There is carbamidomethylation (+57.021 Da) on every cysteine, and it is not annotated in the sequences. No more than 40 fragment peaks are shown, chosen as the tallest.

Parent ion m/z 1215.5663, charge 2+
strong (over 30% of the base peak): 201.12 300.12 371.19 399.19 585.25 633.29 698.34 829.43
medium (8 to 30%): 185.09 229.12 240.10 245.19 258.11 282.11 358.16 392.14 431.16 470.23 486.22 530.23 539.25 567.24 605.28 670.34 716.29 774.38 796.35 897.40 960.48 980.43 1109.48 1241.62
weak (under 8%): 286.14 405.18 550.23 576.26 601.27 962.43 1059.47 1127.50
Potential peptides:
- DIEQFYTTEITEMPSDVADLL: confident
Formula: C107H164N22O40S | Precursor mass error: -0.6 ppm | Matched intensity: 68% | Backbone bonds with an ion: 9 of 20 | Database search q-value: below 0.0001 | Neutral mass: 2429.118 Da | Residues whose order the peaks leave open: D1-I2, T8-E9, I10-M13, P14-D19
Peak labels:
y2	245.19
y8	829.43
b2	229.12
b3	358.16
b4	486.22
b5	633.29
b6	796.35
b7	897.40
b9	1127.50
b8-18	980.43
b9-18	1109.48
a2	201.12
internal PSD-18	282.11
internal DVA	286.14
internal PSD	300.12
internal IEQ	371.19
internal PSDV	399.19
internal EQF	405.18
internal MPSD	431.16
internal PSDVA	470.23
internal PSDVAD	585.25

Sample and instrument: Sample from Phaeodactylum tricornutum. Sample conditions: material: cells. Cleaved with trypsin. The peptides were measured on Q Exactive Plus.